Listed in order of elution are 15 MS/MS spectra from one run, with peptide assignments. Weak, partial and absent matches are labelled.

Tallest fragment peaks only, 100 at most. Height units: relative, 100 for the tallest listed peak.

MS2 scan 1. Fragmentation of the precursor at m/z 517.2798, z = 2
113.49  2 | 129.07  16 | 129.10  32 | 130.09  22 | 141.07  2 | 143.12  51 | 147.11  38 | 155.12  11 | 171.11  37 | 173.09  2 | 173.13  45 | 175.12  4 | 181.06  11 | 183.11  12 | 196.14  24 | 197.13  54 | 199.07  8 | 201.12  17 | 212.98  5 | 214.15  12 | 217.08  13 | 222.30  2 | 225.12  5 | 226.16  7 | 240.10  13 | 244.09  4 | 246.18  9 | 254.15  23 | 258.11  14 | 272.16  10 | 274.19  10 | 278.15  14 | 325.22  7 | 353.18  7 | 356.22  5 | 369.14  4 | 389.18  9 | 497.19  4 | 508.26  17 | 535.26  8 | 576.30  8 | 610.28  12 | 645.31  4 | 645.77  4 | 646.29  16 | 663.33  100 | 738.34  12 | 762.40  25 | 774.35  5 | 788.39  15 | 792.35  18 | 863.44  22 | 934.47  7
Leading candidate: VATVSSDQVK, probability 0.99
Modifications: none
Precursor error: -0.1 ppm
Intensity explained: 55%
Protein match: Large ribosomal subunit protein uL11 (rplK, Q830Q5)
Protein positions: 97-106
Order taken from the database: V1-A2, S6-Q8
Peak labels:
y1-H2O	129.10
y1-NH3	130.09
a2	143.12
y1	147.11
b2	171.11
int(AT)	173.09
int(TV-CO)	173.13
int(TV-H2O)	183.11
int(TV)	201.12
int(DQ)	244.09
y2	246.18
b3-H2O	254.15
b3	272.16
y5	576.30
y6-H2O	645.31
y6	663.33
y7	762.40
y8	863.44

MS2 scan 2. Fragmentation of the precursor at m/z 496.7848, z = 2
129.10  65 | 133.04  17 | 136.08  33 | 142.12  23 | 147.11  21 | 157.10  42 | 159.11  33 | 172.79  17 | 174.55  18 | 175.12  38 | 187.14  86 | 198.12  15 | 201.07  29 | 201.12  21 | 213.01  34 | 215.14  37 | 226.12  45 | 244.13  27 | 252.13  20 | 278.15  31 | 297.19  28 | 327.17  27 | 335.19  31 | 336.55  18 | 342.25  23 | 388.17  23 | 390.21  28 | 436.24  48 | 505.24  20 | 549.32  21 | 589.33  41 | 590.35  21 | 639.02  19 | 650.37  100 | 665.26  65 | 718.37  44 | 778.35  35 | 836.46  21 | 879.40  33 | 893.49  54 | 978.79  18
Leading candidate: VGSVTLTSTK, probability 0.99
Modifications: none
Precursor error: +0.1 ppm
Intensity explained: 35%
Protein match: Thioredoxin reductase (trxB, P66010)
Protein positions: 213-222
Order taken from the database: S8-T9
Peak labels:
a2	129.10
y1	147.11
b2	157.10
b3-H2O	226.12
b3	244.13
y3	335.19
y4	436.24
y5	549.32
y6	650.37
y8	836.46
y9	893.49

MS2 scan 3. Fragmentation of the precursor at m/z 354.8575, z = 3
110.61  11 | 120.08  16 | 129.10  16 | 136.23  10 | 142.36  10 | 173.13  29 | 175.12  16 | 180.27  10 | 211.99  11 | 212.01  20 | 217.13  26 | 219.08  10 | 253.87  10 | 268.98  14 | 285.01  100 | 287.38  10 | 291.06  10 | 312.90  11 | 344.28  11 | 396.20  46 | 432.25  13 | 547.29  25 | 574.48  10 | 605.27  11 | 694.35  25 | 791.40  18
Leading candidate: ASIPFDKER, probability 0.99
Modifications: none
Precursor error: +0.1 ppm
Intensity explained: 32%
Order taken from the database: A1-I3, K7-E8
Peak labels:
imm. F	120.08
y1	175.12
y6++	396.20
y3	432.25
y4	547.29
y5	694.35
y6	791.40

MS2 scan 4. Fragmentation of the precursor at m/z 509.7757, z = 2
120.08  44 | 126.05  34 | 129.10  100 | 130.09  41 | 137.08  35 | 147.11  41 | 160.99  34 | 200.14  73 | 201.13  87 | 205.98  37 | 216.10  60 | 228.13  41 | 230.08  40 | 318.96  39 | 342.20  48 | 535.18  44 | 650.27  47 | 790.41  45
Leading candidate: unknown

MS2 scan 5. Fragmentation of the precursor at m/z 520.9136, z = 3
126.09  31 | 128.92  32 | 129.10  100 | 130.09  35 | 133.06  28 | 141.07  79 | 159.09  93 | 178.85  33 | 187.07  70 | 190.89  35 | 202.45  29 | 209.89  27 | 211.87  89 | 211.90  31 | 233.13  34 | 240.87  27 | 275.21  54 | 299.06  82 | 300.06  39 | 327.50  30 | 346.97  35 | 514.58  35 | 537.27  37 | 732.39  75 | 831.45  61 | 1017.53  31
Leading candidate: ADNGDAWVEVNDKK, probability 0.90
Modifications: none
Precursor error: -1.7 ppm
Intensity explained: 41%
Protein match: Chaperone protein DnaK (dnaK, S7WIJ8)
Protein positions: 95-108
Order taken from the database: A1-D2, N3-A6, E9-D12
Peak labels:
y1-H2O	129.10
y1-NH3	130.09
imm. W	159.09
b2	187.07
y2	275.21
y6	732.39
y7	831.45
y8	1017.53

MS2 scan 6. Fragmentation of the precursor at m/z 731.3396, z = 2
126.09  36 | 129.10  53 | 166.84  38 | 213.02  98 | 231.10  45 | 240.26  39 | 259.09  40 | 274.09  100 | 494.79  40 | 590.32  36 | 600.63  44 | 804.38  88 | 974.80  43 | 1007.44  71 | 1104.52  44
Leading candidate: EEVDANDVEGGSLK, probability 0.60 or something unlisted, probability 0.40
Peak labels:
y1-H2O	129.10
a2	231.10
b2	259.09
y6	590.32
y11	1104.52

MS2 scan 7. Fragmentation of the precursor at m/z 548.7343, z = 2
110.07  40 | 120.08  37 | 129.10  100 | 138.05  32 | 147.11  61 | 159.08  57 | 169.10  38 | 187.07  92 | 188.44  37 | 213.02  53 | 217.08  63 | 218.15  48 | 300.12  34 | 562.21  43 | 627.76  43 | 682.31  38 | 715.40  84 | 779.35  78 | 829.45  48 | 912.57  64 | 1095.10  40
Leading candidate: GEMPSDFDAK, probability 0.95
Modifications: none
Precursor error: -0.2 ppm
Intensity explained: 52%
Protein match: Transketolase 1 (tktA, P27302)
Protein positions: 331-340
Order taken from the database: G1-E2, S5-D8
Peak labels:
imm. F	120.08
y1-H2O	129.10
y1	147.11
a2	159.08
b2	187.07
y2	218.15
int(PSD)	300.12
int(PSDFD)	562.21
y6	682.31
y7	779.35

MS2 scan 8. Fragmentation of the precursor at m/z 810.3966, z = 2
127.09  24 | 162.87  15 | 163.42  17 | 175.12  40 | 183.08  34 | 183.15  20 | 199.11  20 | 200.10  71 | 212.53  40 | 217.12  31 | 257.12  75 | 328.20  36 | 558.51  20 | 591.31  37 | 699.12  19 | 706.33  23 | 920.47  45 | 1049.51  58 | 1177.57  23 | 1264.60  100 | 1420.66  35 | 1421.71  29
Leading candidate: AQGVSQETLDTTVDR, probability 0.99
Modifications: none
Precursor error: -0.7 ppm
Intensity explained: 59%
Protein match: Aldehyde-alcohol dehydrogenase (adhE, A0A1B4XM55)
Protein positions: 818-832
Order taken from the database: A1-Q2, T8-D10, T11-D14
Peak labels:
y1	175.12
b2-NH3	183.08
b2	200.10
b3	257.12
y5	591.31
y8	920.47
y9	1049.51
y10	1177.57
y11	1264.60

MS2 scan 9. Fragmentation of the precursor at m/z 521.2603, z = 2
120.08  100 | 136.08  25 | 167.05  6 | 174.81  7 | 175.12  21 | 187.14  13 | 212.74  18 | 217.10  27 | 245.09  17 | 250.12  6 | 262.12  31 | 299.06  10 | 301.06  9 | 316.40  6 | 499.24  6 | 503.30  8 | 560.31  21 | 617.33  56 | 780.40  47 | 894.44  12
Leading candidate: FNYGGSGALR, probability 0.99
Modifications: none
Precursor error: +2.0 ppm
Intensity explained: 75%
Order taken from the database: S6-L9
Peak labels:
imm. F	120.08
imm. Y	136.08
y1	175.12
b2-NH3	245.09
b2	262.12
y5	503.30
y6	560.31
y7	617.33
y8	780.40
y9	894.44

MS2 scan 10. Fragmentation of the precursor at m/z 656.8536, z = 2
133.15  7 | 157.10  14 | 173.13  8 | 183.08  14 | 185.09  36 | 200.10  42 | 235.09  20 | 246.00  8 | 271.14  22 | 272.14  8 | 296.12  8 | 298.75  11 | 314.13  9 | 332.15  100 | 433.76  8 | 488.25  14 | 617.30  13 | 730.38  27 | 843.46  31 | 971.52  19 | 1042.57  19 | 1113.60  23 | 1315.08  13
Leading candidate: AQAAQLIEQANR, probability 0.99
Modifications: none
Precursor error: +2.4 ppm
Intensity explained: 49%
Protein match: ATP synthase subunit b (atpF, S7XTR9)
Protein positions: 70-81
Order taken from the database: A1-Q2, Q9-R12
Peak labels:
b2-NH3	183.08
b2	200.10
b3	271.14
y2-NH3	272.14
y4	488.25
y5	617.30
y6	730.38
y7	843.46
y8	971.52
y9	1042.57
y10	1113.60

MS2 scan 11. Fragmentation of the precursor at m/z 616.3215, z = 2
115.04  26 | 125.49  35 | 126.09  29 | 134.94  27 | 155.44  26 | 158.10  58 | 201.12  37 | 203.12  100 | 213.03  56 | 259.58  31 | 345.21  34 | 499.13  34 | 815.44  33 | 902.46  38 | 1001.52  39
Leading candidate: MVVSLQNDPTK, probability 0.90
Modifications: none
Precursor error: +0.5 ppm
Intensity explained: 47%
Protein match: Tetratricopeptide repeat family protein (L292_1281, S7WVV8)
Protein positions: 73-83
Order taken from the database: M1-V2, L5-D8, P9-K11
Peak labels:
int(SL)	201.12
a2	203.12
y3	345.21
y7	815.44
y8	902.46
y9	1001.52

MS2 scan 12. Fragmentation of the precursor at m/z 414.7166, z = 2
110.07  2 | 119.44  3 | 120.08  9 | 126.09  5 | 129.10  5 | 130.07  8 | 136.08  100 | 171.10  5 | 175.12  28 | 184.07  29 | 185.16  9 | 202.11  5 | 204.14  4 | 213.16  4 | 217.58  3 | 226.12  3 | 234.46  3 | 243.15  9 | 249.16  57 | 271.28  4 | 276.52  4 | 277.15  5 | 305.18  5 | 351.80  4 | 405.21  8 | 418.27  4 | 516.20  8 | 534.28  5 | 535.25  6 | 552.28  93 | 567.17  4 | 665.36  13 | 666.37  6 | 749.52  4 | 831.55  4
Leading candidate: YLFSNGK, probability 0.95
Modifications: none
Precursor error: +1.1 ppm
Intensity explained: 65%
Protein match: Integrase (DC346_02095, A0A365PMG7)
Protein positions: 300-306
Order taken from the database: S4-N5, G6-K7
Peak labels:
imm. F	120.08
y1-H2O	129.10
imm. Y	136.08
y2	204.14
a2	249.16
b2	277.15
y4	405.21
y5-H2O	534.28
y5-NH3	535.25
y5	552.28
y6	665.36

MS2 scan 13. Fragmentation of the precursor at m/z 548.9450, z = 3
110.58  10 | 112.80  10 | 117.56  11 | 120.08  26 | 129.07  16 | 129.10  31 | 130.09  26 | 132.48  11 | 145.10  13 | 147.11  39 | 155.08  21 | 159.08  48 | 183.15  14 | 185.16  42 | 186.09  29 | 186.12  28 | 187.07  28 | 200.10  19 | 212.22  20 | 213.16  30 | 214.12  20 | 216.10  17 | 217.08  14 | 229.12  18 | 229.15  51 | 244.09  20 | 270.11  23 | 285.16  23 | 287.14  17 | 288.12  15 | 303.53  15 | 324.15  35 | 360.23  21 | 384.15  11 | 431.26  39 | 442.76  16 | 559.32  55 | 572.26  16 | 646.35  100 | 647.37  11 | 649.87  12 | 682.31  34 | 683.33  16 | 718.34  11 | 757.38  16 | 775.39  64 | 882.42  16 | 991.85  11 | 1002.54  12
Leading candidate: DATANVAGAVESGAANVK, probability 0.99
Modifications: none
Precursor error: +1.0 ppm
Intensity explained: 68%
Protein match: Uncharacterized protein (KTH64_14060, A0A2R4UQ53)
Protein positions: 92-109
Order taken from the database: D1-A2, A4-V6, G8-V10, G13-A14, N16-V17
Peak labels:
int(AG)	129.07
y1-H2O	129.10
y1-NH3	130.09
y1	147.11
a2	159.08
int(AN)	186.09
int(NV-CO)	186.12
b2	187.07
int(AGA)	200.10
int(NV)	214.12
int(SGA)	216.10
int(ES)	217.08
int(VE)	229.12
y2-NH3	229.15
b3-H2O	270.11
int(ANV)	285.16
int(TAN)	287.14
b3	288.12
y3	360.23
y4	431.26
y6	559.32
b6	572.26
y7	646.35
b8-H2O	682.31
y8-H2O	757.38
y8	775.39
y11	1002.54

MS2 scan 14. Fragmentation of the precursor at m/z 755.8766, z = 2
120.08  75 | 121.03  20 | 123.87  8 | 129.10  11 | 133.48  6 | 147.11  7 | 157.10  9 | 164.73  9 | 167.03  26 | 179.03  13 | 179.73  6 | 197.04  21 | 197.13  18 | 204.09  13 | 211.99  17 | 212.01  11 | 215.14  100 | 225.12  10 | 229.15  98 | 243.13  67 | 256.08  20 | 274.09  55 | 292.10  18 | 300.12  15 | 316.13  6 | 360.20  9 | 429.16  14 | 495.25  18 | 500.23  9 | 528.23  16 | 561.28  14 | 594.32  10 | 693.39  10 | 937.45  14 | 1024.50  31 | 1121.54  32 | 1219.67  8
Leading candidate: ELFPSDEVVNYAK, probability 0.99
Modifications: none
Precursor error: +2.3 ppm
Intensity explained: 53%
Protein match: Ornithine carbamoyltransferase, catabolic (arcB, Q839Q5)
Protein positions: 190-202
Order taken from the database: E1-L2, D6-E7, N10-A12
Peak labels:
imm. F	120.08
y1-H2O	129.10
y1	147.11
a2	215.14
b2-H2O	225.12
b2	243.13
int(PSD)	300.12
int(PSDE)	429.16
y4	495.25
int(PSDEV)	528.23
y10++	561.28
y5	594.32
y6	693.39
y8	937.45
y9	1024.50
y10	1121.54

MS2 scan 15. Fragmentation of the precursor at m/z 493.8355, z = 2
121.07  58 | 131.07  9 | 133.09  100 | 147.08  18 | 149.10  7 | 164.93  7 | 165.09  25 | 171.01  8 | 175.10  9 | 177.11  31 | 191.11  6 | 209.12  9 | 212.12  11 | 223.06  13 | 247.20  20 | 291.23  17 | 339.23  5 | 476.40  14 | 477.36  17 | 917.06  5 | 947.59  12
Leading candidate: unknown

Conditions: Cleaved with trypsin. Data were collected on Q Exactive HF.